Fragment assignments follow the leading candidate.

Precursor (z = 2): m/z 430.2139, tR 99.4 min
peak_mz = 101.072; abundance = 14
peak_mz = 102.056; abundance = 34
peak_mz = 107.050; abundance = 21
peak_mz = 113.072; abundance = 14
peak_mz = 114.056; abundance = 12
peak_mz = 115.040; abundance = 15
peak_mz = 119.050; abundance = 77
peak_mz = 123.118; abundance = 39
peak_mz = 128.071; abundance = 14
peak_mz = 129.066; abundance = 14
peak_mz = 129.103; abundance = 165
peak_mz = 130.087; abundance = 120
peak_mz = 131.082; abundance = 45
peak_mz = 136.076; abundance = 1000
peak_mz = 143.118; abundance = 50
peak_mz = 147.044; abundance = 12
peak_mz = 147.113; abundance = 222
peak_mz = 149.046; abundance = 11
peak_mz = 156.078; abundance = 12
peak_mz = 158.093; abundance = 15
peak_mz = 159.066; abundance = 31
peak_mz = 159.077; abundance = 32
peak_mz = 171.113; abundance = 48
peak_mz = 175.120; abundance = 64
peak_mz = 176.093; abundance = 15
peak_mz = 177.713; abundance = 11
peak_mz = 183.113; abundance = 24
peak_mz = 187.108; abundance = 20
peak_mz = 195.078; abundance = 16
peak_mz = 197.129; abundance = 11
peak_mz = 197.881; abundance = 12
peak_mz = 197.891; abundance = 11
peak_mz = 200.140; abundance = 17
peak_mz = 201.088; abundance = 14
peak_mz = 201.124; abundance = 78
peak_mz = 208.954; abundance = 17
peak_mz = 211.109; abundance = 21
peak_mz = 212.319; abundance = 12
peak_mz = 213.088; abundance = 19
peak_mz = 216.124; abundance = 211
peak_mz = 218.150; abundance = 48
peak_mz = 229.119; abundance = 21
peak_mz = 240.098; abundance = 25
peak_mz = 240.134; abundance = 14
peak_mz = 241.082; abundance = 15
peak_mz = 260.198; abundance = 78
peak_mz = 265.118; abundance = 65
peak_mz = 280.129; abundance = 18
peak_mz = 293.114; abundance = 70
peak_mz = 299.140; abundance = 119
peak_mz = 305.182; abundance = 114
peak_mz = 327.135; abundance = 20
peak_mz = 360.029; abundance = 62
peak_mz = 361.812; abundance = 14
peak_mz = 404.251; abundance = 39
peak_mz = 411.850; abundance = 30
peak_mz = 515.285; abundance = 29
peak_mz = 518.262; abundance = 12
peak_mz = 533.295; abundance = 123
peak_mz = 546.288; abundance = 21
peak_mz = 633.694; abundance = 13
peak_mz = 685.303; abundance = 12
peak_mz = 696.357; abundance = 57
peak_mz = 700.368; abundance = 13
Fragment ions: y1 +K = 147.113 | y2 +A = 218.150 | y3 +S = 305.182 | y4 +V = 404.251 | y5 +E = 533.295 | y6 +Y = 696.357 | b2 +YY = 327.135 | y1-18 = 129.103 | y1-17 = 130.087 | y2-18 = 200.140 | y2-17 = 201.124 | y5-18 = 515.285 | a2 = 299.140 | internal SA-28 = 131.082 | internal SA = 159.077 | internal VS = 187.108 | internal EV-18 = 211.109 | internal EV = 229.119 | internal YE-28 = 265.118 | internal YE = 293.114 | Imm-E = 102.056 | Imm-Y = 136.076
Likeliest peptide: YYEVSAK
Reliability: very high
Mods: none
Elemental formula: C40H58N8O13
Calculated mass: 858.4123 Da
Mass error: +1.1 ppm
Cleavages seen: 6 of 6
Protein: BMA-RAB-7, isoform c (Bma-rab-7, A0A1P6BLP4)
Location: 156-162
Organism: Brugia malayi
Precursor neutral mass: 858.413 Da

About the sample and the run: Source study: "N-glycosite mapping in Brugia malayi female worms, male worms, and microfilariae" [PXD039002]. Source organism: Brugia malayi. Sample conditions: material: whole worms; time: adult male; treatment: PNGase F deglycosylation in 18O water; extract: total tryptic peptides (no enrichment). Digest: trypsin. Instrument for these spectra: Q Exactive.